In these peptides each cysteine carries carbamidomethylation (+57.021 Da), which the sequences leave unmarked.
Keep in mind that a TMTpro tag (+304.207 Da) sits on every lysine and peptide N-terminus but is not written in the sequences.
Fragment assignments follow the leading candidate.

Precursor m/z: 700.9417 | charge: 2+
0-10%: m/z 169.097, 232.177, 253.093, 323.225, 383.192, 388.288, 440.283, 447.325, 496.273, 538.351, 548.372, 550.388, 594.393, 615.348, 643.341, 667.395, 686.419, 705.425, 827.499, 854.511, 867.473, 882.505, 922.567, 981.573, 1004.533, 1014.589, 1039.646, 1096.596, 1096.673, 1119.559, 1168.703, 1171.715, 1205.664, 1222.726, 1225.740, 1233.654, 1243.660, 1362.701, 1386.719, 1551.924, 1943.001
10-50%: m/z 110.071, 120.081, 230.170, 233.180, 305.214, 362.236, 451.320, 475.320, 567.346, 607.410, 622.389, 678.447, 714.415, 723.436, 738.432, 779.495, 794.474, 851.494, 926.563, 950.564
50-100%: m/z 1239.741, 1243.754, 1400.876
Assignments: [(451.320, "y1 +K"), (550.388, "y2 +V"), (607.410, "y3 +G"), (678.447, "y4 +A"), (779.495, "y5 +T"), (926.563, "y6 +F"), (1039.646, "y7 +L"), (362.236, "b1 +G"), (475.320, "b2 +L"), (622.389, "b3 +F"), (723.436, "b4 +T"), (794.474, "b5 +A"), (851.494, "b6 +G"), (950.564, "b7 +V"), (705.425, "b4-H2O"), (447.325, "a2"), (594.393, "a3"), (922.567, "a7"), (1400.876, "parent"), (120.081, "F immonium"), (305.214, "intact tag")]
Proposed sequence: GLFTAGVK (prob. 99%)
Mods: only the fixed ones
Chemical formula: C53[13C]14H111N11[15N]4O16
Monoisotopic mass: 1399.8684 Da
Matched intensity: 47%
Backbone bonds with an ion: 7 of 7
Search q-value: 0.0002
Source protein: Phosphatidate cytidylyltransferase, mitochondrial (Tamm41, D3ZKT0)
Residues whose order the peaks leave open: none

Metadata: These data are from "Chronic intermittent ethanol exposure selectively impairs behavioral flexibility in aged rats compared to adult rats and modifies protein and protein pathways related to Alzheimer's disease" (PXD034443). This one is from Rattus norvegicus. Sample conditions: material: hippocampus; time: aged (70 weeks old at start); tmt mix: ethanol gavage and water gavage rats; fraction: 21. Proteolysis: trypsin. Instrument for these spectra: Q Exactive HF.